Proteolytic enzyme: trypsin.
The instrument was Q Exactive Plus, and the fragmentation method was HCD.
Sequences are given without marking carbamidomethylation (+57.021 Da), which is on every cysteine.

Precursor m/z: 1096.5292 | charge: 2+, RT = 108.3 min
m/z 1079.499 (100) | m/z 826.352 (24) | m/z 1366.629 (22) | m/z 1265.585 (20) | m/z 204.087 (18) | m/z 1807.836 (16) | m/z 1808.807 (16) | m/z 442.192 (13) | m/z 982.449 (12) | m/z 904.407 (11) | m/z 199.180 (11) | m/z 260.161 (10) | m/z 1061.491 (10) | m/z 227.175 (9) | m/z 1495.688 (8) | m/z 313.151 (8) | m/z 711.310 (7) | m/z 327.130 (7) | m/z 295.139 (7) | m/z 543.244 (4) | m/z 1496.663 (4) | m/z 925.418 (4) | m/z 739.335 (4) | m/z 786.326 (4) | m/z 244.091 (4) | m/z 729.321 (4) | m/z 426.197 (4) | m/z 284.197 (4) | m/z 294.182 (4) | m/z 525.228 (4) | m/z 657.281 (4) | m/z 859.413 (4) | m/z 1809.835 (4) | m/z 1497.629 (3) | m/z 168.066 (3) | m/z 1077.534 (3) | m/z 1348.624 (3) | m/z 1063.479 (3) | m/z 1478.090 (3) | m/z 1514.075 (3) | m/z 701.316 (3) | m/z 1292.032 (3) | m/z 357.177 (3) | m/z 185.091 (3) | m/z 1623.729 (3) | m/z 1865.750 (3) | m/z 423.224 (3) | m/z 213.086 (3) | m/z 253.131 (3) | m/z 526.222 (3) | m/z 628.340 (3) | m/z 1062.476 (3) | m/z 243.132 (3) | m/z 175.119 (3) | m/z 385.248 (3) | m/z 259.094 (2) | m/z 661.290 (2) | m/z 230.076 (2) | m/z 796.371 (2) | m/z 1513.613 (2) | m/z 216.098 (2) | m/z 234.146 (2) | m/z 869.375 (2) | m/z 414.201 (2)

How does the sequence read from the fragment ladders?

A precursor at m/z 1096.5292 with charge 2+ means a neutral mass of 2191.044 Da.

y ladder from the C-terminus, baseline water + proton = 19.018:
y2 294.182: +275.164 = maybe F + K; order not shown
y3 423.224: +129.042 = E
y 739.335: +316.111 = a gap, not read here
y 826.352: +87.017 = S
y 925.418: +99.066 = V
y 982.449: +57.031 = G
y 1079.499: +97.050 = P
y 1265.585: +186.086 = W
y 1366.629: +101.044 = T
y 1495.688: +129.059 = E
y 1623.729: +128.041 = Q
From the end of the y ladder to the whole peptide (MH+): 568.32 = a gap, not read here

Here is the b series, read from the N-terminus and starting from a proton (1.007):
b2 227.175: +226.168 = tentatively L/I + L/I
b3 284.197: +57.022 = G
b4 385.248: +101.051 = T

Given the precursor mass, the b ion at 385.248 and the y ion at 1623.729 break bonds that are 184.08 apart: maybe P + S; order not shown

What the steps support is <gap 226.168>GT<gap 184.08>QETWPGVS<gap 316.111>E<gap 275.164>; they leave the rest open.

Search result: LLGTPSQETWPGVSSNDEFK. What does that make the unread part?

226.168 Da is LL, whose residues add up to 226.168.
184.08 Da is PS, whose residues add up to 184.085.
316.111 Da is SND, whose residues add up to 316.102.
275.164 Da is FK, whose residues add up to 275.163.
Whole peptide: calculated 2191.043 Da, measured 2191.044.

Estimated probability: 99%
Annotation: {"294.182": "y(2)", "423.224": "y(3)", "739.335": "y(6)", "826.352": "y(7)", "925.418": "y(8)", "982.449": "y(9)", "1079.499": "y(10)", "1265.585": "y(11)", "1366.629": "y(12)", "1495.688": "y(13)", "1623.729": "y(14)", "1807.836": "y(16)", "904.407": "y(16)++", "227.175": "b(2)", "284.197": "b(3)", "385.248": "b(4)", "1061.491": "y(10)-H2O", "1062.476": "y(10)-NH3", "1348.624": "y(12)-H2O", "199.180": "a(2)", "185.091": "int PS", "216.098": "int SQ", "230.076": "int ND", "295.139": "int PSQ-H2O", "313.151": "int PSQ", "414.201": "int TPSQ", "442.192": "int PSQE", "543.244": "int PSQET", "729.321": "int PSQETW", "1063.479": "y(10)-NH3 M+1"}